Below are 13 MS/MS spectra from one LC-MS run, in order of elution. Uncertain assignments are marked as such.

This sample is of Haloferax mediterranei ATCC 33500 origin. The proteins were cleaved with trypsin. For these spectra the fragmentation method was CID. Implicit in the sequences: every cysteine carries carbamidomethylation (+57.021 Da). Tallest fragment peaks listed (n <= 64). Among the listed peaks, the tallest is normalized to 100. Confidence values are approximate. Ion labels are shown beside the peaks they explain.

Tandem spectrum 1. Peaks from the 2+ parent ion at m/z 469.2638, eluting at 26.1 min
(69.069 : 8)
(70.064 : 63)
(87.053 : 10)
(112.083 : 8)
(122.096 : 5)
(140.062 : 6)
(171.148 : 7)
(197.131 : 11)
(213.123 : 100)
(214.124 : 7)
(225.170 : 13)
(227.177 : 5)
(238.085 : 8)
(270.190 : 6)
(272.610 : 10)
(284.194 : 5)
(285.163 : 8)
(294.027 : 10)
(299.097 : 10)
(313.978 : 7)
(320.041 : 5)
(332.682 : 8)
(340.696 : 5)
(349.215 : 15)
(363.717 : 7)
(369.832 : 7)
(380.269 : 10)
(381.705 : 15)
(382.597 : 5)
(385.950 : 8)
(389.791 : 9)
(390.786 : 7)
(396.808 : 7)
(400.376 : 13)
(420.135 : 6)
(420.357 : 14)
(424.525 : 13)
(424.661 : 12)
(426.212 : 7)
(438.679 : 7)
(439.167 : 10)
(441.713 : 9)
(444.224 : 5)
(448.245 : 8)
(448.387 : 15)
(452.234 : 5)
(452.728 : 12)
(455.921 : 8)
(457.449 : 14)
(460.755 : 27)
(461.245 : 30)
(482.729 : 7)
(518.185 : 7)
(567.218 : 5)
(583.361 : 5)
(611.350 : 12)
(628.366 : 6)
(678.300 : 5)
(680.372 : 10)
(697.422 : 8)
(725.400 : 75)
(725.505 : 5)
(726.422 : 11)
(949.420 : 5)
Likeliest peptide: no reliable match

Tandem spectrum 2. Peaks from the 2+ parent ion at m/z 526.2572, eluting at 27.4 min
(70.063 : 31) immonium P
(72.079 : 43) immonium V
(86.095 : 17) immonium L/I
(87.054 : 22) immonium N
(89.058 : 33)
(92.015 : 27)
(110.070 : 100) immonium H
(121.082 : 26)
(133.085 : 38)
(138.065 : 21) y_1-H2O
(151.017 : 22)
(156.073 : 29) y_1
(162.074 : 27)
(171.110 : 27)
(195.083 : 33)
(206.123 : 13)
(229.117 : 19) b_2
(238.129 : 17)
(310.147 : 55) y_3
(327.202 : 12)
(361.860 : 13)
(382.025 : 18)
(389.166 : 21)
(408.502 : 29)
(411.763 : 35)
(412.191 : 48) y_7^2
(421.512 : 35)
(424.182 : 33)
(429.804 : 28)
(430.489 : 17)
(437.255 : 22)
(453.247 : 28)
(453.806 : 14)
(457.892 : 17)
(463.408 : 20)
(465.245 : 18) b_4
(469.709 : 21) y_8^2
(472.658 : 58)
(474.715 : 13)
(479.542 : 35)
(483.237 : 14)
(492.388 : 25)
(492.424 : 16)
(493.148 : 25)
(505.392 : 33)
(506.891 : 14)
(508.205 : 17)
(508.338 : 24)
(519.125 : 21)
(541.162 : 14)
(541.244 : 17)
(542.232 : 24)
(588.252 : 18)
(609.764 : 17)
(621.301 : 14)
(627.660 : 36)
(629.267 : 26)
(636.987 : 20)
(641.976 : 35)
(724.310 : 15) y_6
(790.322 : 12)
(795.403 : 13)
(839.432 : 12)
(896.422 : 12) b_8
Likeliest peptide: IDVHYNPGH [moderate]

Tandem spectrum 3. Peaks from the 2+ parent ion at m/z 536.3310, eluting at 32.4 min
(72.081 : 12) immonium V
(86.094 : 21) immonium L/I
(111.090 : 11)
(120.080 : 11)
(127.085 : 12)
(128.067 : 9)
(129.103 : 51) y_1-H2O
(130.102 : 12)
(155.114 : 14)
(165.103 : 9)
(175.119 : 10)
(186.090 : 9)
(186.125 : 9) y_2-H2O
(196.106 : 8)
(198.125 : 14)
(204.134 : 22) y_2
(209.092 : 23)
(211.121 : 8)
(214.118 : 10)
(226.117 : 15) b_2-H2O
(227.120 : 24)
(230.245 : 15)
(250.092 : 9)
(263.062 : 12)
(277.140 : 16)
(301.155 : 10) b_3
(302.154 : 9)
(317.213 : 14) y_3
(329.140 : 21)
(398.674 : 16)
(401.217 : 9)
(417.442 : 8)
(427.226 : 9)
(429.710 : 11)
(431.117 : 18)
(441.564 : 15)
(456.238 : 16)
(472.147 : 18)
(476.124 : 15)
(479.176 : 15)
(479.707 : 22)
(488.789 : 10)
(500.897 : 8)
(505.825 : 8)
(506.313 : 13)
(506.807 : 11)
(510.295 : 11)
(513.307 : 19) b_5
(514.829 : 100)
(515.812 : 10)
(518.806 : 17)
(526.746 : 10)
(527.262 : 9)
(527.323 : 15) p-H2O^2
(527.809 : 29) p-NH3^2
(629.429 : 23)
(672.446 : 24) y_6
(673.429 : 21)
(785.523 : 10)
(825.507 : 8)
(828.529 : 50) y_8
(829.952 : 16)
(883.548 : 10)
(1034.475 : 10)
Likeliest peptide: DKGVIK[+43.0058]AIGK [high]
Mods: carbamylation on K6; Intensity explained: 28%; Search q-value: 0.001; Protein: HEAT repeat domain-containing protein (HFX_1018, I3R3C6)

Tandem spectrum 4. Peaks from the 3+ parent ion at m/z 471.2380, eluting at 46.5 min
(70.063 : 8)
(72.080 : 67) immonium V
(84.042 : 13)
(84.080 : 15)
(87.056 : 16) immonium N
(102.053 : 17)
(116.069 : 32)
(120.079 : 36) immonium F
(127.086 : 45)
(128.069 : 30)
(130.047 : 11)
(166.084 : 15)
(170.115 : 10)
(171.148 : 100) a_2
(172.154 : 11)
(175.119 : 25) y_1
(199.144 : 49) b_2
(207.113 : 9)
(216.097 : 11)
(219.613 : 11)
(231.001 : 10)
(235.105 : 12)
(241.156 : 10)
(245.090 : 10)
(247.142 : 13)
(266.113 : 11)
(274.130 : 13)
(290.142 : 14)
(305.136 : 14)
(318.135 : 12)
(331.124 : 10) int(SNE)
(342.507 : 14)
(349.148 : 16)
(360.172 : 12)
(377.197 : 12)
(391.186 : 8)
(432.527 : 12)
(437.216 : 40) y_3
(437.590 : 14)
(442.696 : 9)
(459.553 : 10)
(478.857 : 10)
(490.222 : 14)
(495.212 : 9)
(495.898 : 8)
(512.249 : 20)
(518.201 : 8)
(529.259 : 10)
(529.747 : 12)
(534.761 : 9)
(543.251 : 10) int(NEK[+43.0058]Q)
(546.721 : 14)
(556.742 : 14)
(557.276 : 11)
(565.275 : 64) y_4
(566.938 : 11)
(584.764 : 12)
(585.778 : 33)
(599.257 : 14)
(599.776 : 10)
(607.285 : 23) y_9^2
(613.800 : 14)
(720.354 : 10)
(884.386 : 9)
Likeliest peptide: VVFSNEK[+43.0058]QFDR [moderate]

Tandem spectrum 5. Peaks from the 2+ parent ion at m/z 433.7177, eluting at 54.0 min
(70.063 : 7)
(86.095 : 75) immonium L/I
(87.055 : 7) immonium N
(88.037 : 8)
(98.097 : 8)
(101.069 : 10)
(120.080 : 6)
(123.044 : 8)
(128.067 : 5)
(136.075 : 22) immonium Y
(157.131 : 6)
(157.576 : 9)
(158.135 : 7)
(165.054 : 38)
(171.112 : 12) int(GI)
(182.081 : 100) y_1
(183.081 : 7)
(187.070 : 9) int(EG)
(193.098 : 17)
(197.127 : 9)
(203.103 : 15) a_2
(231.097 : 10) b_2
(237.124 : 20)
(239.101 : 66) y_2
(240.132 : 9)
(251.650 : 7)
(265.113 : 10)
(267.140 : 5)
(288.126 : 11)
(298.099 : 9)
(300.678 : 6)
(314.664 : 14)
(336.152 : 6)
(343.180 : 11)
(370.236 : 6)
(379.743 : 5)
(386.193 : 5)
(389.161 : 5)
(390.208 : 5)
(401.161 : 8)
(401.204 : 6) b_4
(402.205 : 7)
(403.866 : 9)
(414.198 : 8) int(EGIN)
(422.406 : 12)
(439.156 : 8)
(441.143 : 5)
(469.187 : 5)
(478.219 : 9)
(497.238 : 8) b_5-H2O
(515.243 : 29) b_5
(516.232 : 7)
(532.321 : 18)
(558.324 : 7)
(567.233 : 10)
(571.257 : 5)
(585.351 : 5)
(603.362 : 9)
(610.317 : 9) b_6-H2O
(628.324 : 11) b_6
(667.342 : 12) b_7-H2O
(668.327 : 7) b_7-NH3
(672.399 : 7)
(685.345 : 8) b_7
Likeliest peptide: TEGINIGY [high]
Mods: none; Intensity explained: 50%; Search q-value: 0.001; Protein: ABC transporter substrate-binding protein (oppA, I3R270)

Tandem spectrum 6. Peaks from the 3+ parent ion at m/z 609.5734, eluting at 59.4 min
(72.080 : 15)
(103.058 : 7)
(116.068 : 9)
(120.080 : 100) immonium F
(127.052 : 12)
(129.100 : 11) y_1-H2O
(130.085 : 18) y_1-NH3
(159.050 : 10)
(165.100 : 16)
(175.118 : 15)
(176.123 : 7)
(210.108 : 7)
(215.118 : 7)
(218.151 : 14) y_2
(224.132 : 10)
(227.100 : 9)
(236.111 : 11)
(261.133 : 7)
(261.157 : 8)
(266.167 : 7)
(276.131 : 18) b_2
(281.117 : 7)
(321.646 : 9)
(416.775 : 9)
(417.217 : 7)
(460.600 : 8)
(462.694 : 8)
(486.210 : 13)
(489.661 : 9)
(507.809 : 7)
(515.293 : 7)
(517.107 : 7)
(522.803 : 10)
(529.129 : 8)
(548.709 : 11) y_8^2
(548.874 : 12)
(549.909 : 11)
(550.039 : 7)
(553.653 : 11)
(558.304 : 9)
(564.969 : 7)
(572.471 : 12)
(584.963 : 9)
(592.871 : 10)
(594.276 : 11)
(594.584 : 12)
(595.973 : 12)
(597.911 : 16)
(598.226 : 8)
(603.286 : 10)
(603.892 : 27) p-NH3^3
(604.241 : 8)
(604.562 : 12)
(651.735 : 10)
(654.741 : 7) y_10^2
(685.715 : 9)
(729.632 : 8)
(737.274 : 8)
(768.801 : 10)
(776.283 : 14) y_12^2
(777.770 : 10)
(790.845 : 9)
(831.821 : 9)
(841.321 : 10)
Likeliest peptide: FQENPDEFQECFAK + a calcium ion in place of two protons (+37.947 Da) (site open) [very low]

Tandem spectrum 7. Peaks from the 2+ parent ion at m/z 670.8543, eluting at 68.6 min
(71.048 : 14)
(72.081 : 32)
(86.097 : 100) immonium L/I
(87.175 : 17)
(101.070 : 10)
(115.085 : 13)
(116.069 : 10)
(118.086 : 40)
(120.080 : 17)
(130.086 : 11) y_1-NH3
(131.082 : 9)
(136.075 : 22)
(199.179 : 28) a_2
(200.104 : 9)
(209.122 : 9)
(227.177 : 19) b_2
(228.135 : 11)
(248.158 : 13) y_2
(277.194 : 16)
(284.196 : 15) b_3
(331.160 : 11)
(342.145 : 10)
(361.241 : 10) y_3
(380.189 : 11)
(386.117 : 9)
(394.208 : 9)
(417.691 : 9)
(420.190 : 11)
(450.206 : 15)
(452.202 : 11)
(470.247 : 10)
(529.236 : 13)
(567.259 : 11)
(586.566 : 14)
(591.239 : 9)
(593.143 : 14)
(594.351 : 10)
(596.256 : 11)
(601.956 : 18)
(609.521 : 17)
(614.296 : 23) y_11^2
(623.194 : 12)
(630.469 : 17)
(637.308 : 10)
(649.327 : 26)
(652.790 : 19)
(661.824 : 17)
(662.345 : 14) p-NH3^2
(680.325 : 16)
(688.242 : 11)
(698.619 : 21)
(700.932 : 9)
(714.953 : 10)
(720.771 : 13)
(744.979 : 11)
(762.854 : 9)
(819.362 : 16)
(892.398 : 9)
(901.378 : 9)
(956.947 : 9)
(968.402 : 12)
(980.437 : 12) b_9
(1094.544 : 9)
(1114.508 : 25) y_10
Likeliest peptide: ILGTTDLEDLTK + a sodium ion in place of a proton (+21.982 Da) (site open) [very low]

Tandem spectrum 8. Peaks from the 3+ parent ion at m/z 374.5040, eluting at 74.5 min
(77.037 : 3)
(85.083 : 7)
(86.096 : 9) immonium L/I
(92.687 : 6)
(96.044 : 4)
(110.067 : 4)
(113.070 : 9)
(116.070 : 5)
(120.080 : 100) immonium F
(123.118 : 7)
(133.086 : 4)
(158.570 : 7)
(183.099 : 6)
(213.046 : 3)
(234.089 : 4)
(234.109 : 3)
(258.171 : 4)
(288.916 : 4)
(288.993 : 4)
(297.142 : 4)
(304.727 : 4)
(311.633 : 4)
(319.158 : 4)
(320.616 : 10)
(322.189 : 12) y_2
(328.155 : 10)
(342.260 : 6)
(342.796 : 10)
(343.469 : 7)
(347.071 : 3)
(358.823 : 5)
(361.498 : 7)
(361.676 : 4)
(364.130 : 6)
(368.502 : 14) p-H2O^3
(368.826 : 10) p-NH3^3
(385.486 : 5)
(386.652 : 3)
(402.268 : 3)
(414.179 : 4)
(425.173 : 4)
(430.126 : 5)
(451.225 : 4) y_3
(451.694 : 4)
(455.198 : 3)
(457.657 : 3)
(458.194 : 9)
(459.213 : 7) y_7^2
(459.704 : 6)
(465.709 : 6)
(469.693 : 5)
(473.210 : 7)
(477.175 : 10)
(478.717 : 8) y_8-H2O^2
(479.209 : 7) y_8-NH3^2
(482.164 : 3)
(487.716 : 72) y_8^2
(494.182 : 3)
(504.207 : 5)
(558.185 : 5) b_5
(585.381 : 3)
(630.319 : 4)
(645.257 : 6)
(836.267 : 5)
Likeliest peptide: FGSDLLEFR with a calcium ion in place of two protons (+37.947 Da); the site is not settled [moderate]

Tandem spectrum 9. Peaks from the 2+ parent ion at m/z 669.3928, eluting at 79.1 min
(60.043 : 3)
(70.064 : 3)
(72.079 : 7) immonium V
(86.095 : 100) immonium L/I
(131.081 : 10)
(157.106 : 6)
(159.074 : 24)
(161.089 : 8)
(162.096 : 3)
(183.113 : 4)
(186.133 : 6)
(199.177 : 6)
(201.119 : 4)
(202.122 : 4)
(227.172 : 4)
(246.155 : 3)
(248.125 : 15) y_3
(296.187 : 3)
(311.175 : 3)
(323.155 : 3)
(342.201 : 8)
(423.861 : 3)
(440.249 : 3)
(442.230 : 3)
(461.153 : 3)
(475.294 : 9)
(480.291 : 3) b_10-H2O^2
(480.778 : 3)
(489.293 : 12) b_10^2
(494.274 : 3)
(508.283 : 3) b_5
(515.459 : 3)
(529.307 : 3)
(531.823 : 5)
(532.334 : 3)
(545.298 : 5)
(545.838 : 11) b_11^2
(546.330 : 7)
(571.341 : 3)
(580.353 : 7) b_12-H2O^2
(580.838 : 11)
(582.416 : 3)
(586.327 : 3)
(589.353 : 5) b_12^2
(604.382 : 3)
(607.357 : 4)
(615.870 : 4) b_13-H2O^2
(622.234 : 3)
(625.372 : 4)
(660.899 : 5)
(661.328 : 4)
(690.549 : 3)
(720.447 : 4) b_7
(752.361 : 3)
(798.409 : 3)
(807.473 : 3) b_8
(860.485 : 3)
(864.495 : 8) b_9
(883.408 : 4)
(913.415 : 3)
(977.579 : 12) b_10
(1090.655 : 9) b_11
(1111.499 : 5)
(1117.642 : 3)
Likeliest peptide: IVHGTLVSGLISAA [very high]
Mods: none; Intensity explained: 47%; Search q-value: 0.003

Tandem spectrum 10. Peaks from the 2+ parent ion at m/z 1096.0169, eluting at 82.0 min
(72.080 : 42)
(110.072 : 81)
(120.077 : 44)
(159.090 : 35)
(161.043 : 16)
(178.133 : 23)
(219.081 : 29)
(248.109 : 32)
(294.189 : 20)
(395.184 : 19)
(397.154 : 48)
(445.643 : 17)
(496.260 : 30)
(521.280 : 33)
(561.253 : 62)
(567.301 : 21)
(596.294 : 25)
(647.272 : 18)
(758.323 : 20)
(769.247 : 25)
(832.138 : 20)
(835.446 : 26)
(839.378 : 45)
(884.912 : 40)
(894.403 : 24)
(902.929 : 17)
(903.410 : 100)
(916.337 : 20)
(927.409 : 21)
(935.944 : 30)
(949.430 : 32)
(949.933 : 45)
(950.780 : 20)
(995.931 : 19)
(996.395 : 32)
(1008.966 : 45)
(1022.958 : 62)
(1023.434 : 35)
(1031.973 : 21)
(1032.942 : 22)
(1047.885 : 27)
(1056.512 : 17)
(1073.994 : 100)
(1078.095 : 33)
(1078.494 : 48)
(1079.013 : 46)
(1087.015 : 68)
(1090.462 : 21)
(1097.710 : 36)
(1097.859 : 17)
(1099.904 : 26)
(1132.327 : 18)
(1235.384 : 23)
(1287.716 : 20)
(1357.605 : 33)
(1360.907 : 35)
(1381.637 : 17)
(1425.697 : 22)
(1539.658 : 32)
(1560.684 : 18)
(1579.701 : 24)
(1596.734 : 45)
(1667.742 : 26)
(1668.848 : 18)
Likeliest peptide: unassigned

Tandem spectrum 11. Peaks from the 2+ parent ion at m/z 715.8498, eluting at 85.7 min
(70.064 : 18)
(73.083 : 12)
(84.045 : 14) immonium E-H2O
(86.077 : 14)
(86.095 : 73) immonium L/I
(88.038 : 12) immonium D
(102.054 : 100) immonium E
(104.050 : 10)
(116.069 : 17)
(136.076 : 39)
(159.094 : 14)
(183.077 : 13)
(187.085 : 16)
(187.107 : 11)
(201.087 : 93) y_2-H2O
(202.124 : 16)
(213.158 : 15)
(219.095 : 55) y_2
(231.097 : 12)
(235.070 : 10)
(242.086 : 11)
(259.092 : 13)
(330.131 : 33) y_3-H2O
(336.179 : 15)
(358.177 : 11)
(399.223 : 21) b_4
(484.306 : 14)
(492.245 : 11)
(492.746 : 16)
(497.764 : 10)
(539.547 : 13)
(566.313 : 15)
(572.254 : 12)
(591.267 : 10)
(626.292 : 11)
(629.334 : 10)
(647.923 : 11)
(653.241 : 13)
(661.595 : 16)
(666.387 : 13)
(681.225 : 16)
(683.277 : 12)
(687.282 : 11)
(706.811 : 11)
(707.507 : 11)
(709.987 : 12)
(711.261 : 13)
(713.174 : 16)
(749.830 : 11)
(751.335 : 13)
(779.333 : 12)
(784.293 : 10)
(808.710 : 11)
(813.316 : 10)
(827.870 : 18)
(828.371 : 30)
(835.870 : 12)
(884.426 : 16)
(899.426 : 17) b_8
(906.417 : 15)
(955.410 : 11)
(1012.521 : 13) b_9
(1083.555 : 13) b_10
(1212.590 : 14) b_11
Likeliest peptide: LLDGLEEELAEEA [moderate]

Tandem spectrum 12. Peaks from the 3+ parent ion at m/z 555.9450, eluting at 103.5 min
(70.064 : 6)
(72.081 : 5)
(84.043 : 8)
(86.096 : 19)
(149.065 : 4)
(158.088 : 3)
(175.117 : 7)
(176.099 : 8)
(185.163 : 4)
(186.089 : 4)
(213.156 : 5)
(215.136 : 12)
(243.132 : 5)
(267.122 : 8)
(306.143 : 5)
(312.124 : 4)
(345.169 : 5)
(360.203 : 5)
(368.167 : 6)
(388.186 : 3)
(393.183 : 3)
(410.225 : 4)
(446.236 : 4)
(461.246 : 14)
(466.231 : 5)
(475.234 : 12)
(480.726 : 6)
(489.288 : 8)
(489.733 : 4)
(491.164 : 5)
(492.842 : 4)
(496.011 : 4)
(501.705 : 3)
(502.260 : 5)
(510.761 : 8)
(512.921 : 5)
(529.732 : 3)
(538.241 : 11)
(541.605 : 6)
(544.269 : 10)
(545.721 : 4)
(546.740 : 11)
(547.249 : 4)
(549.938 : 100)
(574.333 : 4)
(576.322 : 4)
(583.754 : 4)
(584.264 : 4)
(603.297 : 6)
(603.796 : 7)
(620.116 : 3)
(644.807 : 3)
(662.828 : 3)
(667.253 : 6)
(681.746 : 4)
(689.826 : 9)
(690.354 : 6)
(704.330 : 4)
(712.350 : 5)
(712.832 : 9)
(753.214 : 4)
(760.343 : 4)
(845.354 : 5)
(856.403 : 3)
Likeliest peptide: no peptide assigned

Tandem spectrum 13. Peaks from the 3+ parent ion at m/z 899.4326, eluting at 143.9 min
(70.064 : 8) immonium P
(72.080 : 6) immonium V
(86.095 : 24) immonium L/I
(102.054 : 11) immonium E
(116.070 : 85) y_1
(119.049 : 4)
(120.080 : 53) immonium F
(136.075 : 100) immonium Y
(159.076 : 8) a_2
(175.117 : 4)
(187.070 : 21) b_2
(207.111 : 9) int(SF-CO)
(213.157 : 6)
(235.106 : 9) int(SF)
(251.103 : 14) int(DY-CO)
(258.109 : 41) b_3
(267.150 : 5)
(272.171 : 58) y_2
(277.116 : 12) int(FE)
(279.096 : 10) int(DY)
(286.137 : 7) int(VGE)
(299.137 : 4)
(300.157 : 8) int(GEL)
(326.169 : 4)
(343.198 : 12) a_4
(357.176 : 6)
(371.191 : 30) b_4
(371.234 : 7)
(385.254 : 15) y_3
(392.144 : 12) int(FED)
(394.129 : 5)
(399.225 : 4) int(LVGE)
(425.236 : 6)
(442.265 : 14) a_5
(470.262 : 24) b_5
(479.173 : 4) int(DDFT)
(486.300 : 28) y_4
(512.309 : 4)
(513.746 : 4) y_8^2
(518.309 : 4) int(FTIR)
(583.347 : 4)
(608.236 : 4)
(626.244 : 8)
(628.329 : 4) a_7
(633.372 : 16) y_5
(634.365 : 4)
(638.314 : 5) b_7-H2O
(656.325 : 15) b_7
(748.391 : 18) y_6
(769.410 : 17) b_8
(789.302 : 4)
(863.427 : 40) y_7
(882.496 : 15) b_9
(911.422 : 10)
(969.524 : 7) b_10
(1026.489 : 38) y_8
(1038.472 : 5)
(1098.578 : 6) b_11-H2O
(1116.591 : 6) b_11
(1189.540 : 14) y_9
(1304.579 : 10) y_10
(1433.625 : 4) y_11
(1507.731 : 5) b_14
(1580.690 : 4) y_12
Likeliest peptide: GEALVGELISFFEDYYDDFTIRP [very high]
Mods: none; Intensity explained: 90%; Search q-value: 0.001; Protein: ABC-type iron(III) transport system,substrate-binding protein (sfuA, I3R5I9)